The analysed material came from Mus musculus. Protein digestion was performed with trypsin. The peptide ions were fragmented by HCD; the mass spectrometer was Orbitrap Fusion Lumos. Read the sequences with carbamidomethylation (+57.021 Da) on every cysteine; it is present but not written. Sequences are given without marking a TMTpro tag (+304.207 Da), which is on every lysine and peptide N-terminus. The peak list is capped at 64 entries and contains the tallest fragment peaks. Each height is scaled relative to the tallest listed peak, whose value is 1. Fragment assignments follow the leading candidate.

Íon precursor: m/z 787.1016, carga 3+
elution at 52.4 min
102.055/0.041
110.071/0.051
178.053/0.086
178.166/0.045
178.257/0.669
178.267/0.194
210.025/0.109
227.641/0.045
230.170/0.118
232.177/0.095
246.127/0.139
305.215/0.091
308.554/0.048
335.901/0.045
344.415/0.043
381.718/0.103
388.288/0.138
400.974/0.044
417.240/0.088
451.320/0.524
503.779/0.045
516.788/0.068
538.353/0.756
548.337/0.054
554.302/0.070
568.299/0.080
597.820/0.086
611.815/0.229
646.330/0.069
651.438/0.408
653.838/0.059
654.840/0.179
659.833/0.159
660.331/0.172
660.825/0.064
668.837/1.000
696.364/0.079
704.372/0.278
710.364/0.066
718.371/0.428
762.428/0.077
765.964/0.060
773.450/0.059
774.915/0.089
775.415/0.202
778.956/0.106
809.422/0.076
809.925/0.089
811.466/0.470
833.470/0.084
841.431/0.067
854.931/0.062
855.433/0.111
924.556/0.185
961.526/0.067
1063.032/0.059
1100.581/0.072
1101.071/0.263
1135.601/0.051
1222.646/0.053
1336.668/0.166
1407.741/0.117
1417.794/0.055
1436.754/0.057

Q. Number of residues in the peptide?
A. Length: 15 residues.

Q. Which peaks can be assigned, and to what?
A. 451.320 = y1 +K, 538.353 = y2 +S, 651.438 = y3 +L, 811.466 = y4 +C, 924.556 = y5 +L, 503.779 = b6++, 1135.601 = b7 +E, 568.299 = b7++, 611.815 = b8++ +S, 1336.668 = b9 +N, 668.837 = b9++, 718.371 = b10++ +V, 774.915 = b11++ +L, 854.931 = b12++ +C, 773.450 = b4-NH3, 659.833 = b9-H2O++, 660.331 = b9-NH3++, 102.055 = immonium E, 305.215 = cleaved tag, 855.433 = b12++ isotope

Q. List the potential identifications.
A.
1. RETVSEESNVLCLSK (prob. 99%)

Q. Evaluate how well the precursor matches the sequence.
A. Theory gives m/z 787.0976; the error is then +5.1 ppm.